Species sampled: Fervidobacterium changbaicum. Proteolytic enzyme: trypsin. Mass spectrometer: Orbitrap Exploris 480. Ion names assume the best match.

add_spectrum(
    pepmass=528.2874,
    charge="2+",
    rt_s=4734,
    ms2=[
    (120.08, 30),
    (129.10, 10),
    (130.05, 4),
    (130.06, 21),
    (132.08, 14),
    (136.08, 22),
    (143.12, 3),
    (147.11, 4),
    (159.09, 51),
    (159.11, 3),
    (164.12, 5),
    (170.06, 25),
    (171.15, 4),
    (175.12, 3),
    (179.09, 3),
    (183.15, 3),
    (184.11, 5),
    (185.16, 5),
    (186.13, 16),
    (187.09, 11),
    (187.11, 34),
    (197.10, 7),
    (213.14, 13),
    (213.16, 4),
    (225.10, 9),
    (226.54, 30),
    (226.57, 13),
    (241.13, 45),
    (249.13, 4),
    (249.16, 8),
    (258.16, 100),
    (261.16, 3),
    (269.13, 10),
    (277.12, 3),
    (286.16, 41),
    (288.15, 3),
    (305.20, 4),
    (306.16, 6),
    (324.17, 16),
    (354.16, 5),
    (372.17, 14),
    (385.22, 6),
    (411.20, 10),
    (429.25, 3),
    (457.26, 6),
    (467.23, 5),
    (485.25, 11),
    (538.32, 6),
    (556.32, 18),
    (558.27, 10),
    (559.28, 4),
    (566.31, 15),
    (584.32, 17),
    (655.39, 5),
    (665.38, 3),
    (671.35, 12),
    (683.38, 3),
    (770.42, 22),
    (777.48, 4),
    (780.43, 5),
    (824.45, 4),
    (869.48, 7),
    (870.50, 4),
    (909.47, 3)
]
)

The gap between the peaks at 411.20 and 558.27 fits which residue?
Gap of 147.07 observed, consistent with residue mass 147.07 for phenylalanine (F).

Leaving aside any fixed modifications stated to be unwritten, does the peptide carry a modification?
The answer is no.

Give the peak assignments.
120.08,Imm-F
159.09,Imm-W
185.16,internal-VL-CO
187.11,y(2)
197.10,internal-SH-CO
213.16,internal-VL
225.10,internal-SH
258.16,a(2)
261.16,internal-LF
286.16,b(2)
306.16,y(3)-H2O
324.17,y(3)
354.16,internal-FSH-H2O
372.17,internal-FSH
385.22,b(3)
411.20,y(4)
485.25,internal-LFSH
558.27,y(5)
671.35,y(6)
770.42,y(7)
869.48,b(7)

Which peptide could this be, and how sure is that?
WVVLFSHPA
Posterior probability: 99%
Lower-ranked matches: none found